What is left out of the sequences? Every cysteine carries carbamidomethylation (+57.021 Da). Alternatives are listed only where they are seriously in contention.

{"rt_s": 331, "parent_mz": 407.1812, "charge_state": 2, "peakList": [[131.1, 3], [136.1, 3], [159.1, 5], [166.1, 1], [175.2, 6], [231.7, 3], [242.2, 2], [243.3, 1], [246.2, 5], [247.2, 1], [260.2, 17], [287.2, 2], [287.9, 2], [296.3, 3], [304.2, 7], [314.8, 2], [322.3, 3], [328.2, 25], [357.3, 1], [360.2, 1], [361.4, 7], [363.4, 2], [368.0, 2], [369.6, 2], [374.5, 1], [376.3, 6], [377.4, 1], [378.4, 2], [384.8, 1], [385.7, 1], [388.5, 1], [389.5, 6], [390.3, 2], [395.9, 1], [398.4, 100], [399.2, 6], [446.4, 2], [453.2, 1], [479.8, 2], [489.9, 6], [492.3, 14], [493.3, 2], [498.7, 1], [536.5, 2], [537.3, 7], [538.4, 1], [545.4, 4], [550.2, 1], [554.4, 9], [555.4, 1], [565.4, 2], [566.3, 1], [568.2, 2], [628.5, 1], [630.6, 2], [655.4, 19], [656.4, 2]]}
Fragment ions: y1 +R at 175.2 | y2 +A at 246.2 | y3 +D at 361.4 | y4 +M at 492.3 | y5 +Y at 655.4 | y5^2 at 328.2 | b2 +GT at 159.1 | b3 +Y at 322.3 | b5 +MD at 568.2 | b3-H2O at 304.2 | a2 at 131.1 | parent-H2O^2 at 398.4 | imm. Y at 136.1 | y4 13C at 493.3 | y5 13C at 656.4
Call: GTYMDAR (confidence 99%)
PTMs: none; Cleavages seen: 5 of 6; From protein: Mitochondrial SSU ribosomal protein (Tb11.02.0130, Q386Q7); Species: Trypanosoma brucei; Observed mass: 812.348 Da; Residues whose order the peaks leave open: G1-T2

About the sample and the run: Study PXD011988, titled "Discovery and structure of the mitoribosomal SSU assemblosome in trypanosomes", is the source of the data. Species of origin: Trypanosoma brucei brucei TREU927. The sample: strain: TREU927; material: affinity-purified mitoribosomal small subunit assembly intermediate. Digestion was done with trypsin. Spectra were acquired on LTQ Orbitrap Elite. Fragment m/z values are accurate only to about 0.5.